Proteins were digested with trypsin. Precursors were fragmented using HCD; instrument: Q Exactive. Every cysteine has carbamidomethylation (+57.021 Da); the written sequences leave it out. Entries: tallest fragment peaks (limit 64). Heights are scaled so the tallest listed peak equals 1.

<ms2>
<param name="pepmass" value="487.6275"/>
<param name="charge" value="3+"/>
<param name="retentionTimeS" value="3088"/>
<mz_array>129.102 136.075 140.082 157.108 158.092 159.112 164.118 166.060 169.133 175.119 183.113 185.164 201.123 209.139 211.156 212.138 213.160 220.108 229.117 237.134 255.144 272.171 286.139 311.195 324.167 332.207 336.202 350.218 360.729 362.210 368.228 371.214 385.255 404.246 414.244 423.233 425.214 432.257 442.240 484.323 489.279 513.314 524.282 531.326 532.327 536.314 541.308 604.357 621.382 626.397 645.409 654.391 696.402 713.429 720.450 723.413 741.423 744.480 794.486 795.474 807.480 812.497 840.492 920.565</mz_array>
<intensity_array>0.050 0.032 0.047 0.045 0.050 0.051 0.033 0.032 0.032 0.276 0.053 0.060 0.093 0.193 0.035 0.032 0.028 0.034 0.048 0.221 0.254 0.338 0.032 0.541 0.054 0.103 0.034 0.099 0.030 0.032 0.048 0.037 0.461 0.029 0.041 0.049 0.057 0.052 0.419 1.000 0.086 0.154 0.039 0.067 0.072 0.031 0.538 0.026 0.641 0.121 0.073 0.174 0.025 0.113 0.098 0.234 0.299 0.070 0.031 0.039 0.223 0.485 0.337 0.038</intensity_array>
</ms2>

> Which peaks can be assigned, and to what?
{"y4": 484.323, "y5": 621.382, "y5++": 311.195, "b5": 541.308, "a8": 812.497, "y3": 385.255, "b4": 442.240, "y2": 272.171, "b8": 840.492, "b7": 741.423, "y1": 175.119, "y2-NH3": 255.144, "b7-H2O": 723.413, "y7": 807.480, "int. VH": 237.134, "int. VH-CO": 209.139, "b6": 654.391, "a5": 513.314, "a6": 626.397, "a7": 713.429, "int. HVI": 350.218, "y6": 720.450, "int. IS": 201.123, "b9++": 489.279, "int. VI-CO": 185.164, "b4-NH3": 425.214, "int. SVH": 324.167, "int. IS-H2O": 183.113, "y1-NH3": 158.092, "int. SVHV": 423.233, "y3-NH3": 368.228, "int. EV": 229.117, "y1-H2O": 157.108, "a4": 414.244, "b5-NH3": 524.282, "y8": 920.565, "b7++": 371.214, "int. VHV": 336.202, "int. VGE": 286.139, "b7-H2O++": 362.210, "y6++": 360.729, "y7++": 404.246, "int. VI": 213.160, "y5-NH3": 604.357}

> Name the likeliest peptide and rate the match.
RVGEVISVHVIPR (99%)

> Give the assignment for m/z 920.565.
It is y8 at m/z 920.565: the last 8 residues (ISVHVIPR), charge 1+.